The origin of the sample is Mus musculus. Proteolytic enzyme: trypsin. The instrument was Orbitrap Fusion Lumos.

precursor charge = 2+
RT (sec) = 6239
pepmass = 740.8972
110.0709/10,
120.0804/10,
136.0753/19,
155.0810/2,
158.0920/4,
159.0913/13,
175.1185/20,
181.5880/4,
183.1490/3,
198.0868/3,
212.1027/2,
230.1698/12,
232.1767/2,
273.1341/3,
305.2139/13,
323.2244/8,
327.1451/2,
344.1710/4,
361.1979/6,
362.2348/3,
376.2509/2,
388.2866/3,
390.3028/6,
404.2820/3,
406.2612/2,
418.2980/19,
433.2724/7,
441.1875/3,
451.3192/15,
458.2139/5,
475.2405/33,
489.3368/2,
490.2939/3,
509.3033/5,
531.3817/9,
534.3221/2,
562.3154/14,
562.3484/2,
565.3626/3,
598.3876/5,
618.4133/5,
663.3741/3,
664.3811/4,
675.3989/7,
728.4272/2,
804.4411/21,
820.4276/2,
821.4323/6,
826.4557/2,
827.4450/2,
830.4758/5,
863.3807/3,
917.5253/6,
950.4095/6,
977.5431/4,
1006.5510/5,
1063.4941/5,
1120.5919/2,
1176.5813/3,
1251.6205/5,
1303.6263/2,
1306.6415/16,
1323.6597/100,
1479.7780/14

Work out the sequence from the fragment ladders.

Precursor record: m/z 740.8972 | charge 2+ | neutral mass 1479.780 Da.

y series, C-terminal residue first, counted from water plus a proton (19.018):
y1 175.1185: +156.1007 = R
y2 361.1979: +186.0794 = W
y3 475.2405: +114.0426 = N
y ion 863.3807: +388.1402 = an unassigned stretch
y ion 950.4095: +87.0288 = S
y ion 1063.4941: +113.0846 = L/I
From the end of the y ladder to the whole peptide (MH+): 417.29 = L/I with the terminal +304.21

b ions in order from the N-terminus, measured from a proton (1.007):
b1 418.2980: +417.2907 = L/I with the terminal +304.21
b2 531.3817: +113.0837 = L/I
b3 618.4133: +87.0316 = S
b ion 1006.5510: +388.1377 = an unassigned stretch
b ion 1120.5919: +114.0409 = N
MH+ minus water minus the last b ion: 342.18 = a gap that may be R + W (this step gives no order)

Partial sequence: [TMTpro]-LLS[388.1377]NWR. Any L could be I.

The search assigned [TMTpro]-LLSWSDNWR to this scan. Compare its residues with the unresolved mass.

Gap 388.1377 -> WSD (388.138)
The whole peptide comes to 1479.780 Da, against 1479.780 measured.

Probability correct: 0.99
Identified fragments: y1 = 175.12, y2 = 361.20, y3 = 475.24, y6 = 863.38, y7 = 950.41, y8 = 1063.49, b1 = 418.30, b2 = 531.38, b3 = 618.41, b6 = 1006.55, b7 = 1120.59, y1-NH3 = 158.09, y2-NH3 = 344.17, y3-NH3 = 458.21, a1 = 390.30, W immonium = 159.09, cleaved tag = 305.21